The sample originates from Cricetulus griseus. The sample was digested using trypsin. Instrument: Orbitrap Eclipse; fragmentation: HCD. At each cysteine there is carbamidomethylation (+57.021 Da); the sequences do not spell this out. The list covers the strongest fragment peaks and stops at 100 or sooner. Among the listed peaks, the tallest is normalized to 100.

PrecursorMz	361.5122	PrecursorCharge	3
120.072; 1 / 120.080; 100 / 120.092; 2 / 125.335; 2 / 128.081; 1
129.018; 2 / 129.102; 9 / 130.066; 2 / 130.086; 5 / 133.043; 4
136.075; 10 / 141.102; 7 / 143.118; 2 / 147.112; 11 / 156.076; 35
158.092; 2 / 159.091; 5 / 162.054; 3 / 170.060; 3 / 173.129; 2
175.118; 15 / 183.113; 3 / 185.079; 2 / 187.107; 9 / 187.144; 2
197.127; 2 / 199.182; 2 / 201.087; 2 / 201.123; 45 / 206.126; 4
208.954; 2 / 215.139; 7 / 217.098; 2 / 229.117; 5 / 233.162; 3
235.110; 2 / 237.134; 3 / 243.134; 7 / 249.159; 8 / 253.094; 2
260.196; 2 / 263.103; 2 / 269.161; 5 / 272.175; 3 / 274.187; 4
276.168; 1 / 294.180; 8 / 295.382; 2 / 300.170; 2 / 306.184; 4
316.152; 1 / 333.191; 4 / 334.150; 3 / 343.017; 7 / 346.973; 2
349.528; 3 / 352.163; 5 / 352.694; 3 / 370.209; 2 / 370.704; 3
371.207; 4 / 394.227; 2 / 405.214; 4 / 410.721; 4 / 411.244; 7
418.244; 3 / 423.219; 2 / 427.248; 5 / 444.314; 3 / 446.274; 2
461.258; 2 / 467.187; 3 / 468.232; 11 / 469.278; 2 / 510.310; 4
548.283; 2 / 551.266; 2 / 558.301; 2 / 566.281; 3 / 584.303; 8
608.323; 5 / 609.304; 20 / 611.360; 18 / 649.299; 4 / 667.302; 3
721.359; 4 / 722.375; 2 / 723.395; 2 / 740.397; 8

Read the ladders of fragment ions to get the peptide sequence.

At charge 3+, a precursor m/z of 361.5122 gives a neutral mass of 1081.515 Da.

Beginning at water plus a proton (19.018), read the y ions from the C-terminus:
y1 156.076: +137.058 = H
y2 269.161: +113.085 = L/I
y3 370.209: +101.048 = T
y4 469.278: +99.069 = V
y5 584.303: +115.025 = D
y6 721.359: +137.056 = H
Spacing between the final y ion and MH+: 361.16 = unidentified residues

So far the sequence reads [361.16]HDVTLH, with masses in place of the unread parts. L = Leu or Ile.

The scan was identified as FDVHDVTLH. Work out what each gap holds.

361.16 Da is FDV, whose residues add up to 361.164.
The whole peptide comes to 1081.519 Da, against 1081.515 measured.

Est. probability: 0.99
Assigned peaks: 120.080 -> imm. F; 156.076 -> y1; 468.232 -> y8(2+); 584.303 -> y5; 352.163 -> DVH internal; 269.161 -> y2; 410.721 -> y7(2+); 721.359 -> y6; 467.187 -> DVHD internal; 370.209 -> y3; 469.278 -> y4; 235.110 -> a2; 263.103 -> b2; 316.152 -> DVT internal